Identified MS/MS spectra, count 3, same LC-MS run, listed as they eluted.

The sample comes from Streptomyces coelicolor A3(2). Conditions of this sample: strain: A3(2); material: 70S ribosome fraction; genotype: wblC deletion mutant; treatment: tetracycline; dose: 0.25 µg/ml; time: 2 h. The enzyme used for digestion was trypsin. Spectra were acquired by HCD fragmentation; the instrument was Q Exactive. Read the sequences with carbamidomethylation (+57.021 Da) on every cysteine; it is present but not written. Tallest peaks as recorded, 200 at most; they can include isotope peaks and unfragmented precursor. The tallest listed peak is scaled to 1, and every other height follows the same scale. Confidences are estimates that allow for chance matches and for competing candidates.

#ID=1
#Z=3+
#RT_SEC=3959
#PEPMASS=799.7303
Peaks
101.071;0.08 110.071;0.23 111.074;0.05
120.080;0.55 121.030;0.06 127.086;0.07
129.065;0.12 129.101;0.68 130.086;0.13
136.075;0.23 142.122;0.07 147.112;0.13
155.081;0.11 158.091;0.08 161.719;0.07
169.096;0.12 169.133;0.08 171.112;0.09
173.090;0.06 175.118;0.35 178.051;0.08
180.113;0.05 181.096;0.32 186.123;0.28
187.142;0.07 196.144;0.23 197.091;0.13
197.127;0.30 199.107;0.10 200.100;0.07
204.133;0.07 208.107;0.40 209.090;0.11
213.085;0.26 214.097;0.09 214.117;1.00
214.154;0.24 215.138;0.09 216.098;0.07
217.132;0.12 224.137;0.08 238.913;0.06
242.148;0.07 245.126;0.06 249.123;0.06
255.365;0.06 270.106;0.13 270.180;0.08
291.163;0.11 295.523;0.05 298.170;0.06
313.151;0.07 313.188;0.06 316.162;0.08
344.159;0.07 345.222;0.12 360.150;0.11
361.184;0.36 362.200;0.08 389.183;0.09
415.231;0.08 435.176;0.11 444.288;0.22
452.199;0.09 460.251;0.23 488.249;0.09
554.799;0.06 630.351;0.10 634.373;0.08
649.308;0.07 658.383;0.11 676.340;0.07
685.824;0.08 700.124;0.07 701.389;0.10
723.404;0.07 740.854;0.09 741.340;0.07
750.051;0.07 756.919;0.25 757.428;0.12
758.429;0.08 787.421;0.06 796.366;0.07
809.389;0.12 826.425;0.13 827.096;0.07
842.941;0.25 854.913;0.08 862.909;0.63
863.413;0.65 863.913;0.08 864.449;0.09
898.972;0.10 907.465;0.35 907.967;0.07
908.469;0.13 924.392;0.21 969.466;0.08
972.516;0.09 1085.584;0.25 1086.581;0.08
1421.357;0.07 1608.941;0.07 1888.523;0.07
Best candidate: VNFVNVPFDQAQNKFDTAAGSK, probability 90%
Calculated mass: 2396.1761 Da
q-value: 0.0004
Measured neutral mass: 2396.169 Da
Order not shown by the fragments: V1-N2, N5-V6, P7-F8, D9-F15, D16-A18, G20-S21
Annotation: 214.12 b2+, 129.10 y1-H2O+, 863.41 y16++ isotope, 862.91 y16++, 120.08 immonium F, 361.18 b3+, 186.12 a2+, 460.25 b4+, 130.09 y1-NH3+, 197.09 b2-NH3+, 147.11 y1+, 360.15 int. PFD, 291.16 y3+, 740.85 y14++, 362.20 y4+, 101.07 immonium Q, 415.23 y5-H2O+, 863.91 y16++ 2nd isotope, 969.47 y18++, 200.10 int. AAG, 649.31 y7+, 216.10 int. AGS, 344.16 b3-NH3+, 173.09 y4-NH3++

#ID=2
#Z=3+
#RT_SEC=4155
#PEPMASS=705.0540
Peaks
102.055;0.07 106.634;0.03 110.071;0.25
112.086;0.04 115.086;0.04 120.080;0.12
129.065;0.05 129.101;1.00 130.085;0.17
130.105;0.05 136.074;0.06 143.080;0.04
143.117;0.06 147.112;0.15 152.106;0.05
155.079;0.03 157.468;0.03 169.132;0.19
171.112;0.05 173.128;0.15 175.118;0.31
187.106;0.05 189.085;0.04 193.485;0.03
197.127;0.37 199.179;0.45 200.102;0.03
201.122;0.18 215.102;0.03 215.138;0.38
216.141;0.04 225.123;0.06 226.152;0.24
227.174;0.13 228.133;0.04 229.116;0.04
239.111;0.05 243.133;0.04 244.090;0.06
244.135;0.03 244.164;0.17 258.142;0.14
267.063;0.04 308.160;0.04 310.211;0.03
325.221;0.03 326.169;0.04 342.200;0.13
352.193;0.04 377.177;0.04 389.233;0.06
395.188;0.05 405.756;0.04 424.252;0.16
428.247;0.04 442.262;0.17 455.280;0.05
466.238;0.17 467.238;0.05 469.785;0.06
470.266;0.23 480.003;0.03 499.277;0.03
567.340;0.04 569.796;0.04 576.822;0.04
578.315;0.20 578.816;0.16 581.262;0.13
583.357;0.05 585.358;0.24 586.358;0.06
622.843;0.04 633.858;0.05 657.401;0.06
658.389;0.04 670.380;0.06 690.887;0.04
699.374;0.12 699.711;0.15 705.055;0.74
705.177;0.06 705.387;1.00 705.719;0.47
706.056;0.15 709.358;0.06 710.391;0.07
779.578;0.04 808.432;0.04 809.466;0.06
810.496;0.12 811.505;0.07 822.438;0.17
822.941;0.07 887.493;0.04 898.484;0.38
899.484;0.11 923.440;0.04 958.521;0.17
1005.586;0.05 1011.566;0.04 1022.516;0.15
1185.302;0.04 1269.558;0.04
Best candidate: RVVDLIRGMDATEAQAVLR, probability 90%
Calculated mass: 2112.1474 Da
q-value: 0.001
Measured neutral mass: 2112.140 Da
Order not shown by the fragments: R1-D4, R7-G8, M9-D10, T12-E13, A14-L18
Annotation: 705.39 parent+++ isotope, 705.06 parent+++, 705.72 parent+++ 2nd isotope, 175.12 y1+, 470.27 b4+, 578.32 b10++, 958.52 y9+, 822.44 y15++, 578.82 b10++ isotope, 699.71 parent-NH3+++ isotope, 706.06 parent+++ 3rd isotope, 120.08 b2-NH3++, 699.37 parent-NH3+++, 102.06 immonium E, 822.94 y15++ isotope, 709.36 y13++, 657.40 y6+, 583.36 b5+, 455.28 b8++, 112.09 immonium R-NH3, 887.49 y8+, 569.80 b10-NH3++

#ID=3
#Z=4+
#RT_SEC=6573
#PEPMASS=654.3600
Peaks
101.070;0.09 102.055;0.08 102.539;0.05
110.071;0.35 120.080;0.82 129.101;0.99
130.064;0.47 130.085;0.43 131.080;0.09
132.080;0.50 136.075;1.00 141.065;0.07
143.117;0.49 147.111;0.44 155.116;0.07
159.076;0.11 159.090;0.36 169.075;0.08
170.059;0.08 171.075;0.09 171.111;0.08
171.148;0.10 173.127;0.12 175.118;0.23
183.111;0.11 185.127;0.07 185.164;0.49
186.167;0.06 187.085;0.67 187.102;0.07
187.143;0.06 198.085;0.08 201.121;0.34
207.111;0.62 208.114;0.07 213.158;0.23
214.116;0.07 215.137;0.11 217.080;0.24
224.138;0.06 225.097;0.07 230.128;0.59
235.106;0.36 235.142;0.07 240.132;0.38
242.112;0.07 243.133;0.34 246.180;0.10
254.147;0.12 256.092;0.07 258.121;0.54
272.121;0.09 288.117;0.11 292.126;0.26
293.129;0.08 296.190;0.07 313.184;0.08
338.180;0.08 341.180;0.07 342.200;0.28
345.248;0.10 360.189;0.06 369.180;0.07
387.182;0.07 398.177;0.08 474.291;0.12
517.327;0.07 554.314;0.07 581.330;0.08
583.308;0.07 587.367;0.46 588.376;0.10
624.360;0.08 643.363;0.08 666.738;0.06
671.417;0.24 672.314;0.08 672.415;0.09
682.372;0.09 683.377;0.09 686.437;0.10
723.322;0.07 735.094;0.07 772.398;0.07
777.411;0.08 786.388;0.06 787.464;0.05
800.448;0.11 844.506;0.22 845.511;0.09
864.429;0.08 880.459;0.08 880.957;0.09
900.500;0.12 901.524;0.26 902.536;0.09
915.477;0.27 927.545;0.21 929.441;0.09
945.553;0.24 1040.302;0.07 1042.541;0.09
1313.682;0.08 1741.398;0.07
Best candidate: AWGTIEKIKEEDGIVTGTVIEVVK, probability 90%
Calculated mass: 2613.4265 Da
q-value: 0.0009
Measured neutral mass: 2613.411 Da
Order not shown by the fragments: A1-W2, G3-V15, G17-T18
Annotation: 129.10 y1-H2O+, 230.13 a2+, 258.12 b2+, 587.37 y5+, 147.11 y1+, 130.09 y1-NH3+, 159.09 immonium W, 342.20 int. VIE, 945.55 y9+, 844.51 y8+, 927.55 y9-H2O+, 173.13 y3++, 474.29 y4+, 345.25 y3+, 246.18 y2+, 686.44 y6+, 845.51 y8+ isotope, 102.06 immonium E, 398.18 b4-H2O+, 387.18 int. KEE